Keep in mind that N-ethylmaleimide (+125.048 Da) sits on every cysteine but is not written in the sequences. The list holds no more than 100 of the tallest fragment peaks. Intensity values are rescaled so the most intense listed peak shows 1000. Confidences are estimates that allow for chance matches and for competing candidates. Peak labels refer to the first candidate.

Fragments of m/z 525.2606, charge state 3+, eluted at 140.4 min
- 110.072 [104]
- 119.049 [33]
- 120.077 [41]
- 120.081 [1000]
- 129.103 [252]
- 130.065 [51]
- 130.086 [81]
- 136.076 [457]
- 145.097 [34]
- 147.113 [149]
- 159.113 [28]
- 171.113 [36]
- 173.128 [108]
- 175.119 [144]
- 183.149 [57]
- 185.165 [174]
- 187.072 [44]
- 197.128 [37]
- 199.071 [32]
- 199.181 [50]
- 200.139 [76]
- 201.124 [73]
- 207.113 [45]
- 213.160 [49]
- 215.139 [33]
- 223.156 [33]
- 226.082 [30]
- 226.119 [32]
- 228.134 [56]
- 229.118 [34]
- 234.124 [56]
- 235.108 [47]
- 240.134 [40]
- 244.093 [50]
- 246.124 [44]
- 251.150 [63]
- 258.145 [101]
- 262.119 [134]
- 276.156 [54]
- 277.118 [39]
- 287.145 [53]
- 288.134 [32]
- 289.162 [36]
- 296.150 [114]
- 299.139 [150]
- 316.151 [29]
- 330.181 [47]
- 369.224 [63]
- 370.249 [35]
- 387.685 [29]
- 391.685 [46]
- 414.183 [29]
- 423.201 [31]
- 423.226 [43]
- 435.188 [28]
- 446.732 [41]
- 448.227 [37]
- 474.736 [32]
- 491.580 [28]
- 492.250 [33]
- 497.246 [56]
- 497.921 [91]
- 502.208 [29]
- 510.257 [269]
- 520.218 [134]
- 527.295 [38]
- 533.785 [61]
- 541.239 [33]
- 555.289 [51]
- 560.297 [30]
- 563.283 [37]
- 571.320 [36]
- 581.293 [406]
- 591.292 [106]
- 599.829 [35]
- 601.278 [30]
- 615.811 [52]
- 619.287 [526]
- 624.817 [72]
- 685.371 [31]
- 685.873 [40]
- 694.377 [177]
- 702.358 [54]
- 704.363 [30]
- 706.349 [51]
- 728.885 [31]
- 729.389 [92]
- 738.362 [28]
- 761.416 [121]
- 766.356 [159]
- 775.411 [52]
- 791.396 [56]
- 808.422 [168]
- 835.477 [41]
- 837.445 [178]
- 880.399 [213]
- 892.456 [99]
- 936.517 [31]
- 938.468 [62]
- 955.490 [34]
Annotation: 120.081 Imm-F; 619.287 b5; 581.293 y5; 510.257 y4; 129.103 y1-H2O; 880.399 b7; 694.377 y6; 808.422 y7; 766.356 b6; 147.113 y1; 262.119 FN internal; 520.218 b4; 591.292 a5; 258.145 y2-H2O; 130.086 y1-NH3; 200.139 NL-CO internal; 938.468 y8-NH3; 497.246 b8++; 228.134 NL internal; 234.124 FN-CO internal; 791.396 y7-NH3; 702.358 b6-CH4SO; 276.156 y2; 555.289 b5-CH4SO; 235.108 SF internal; 207.113 SF-CO internal; 423.226 y3; 277.118 FE internal; 563.283 y5-H2O; 955.490 y8; 492.250 y4-H2O; 601.278 b5-H2O; 502.208 b4-H2O; 316.151 ESV internal; 738.362 a6; 435.188 ASFE internal
Rank 1: M[Oxidation]RESVFNLASFEK (prob. 0.99)
PTMs: oxidation on M1; Calculated monoisotopic mass: 1572.7606 Da; Mass error: -0.4 ppm; Matched intensity: 55%; Bond coverage: 9 of 12; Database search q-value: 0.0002

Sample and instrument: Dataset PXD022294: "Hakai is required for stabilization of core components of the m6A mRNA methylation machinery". Organism: Drosophila melanogaster. Experimental condition: strain: S2R+; material: cells; genotype: control knockdown (lacZ dsRNA). The proteins were cleaved with trypsin. Note that the data were acquired on Q Exactive Plus with HCD fragmentation.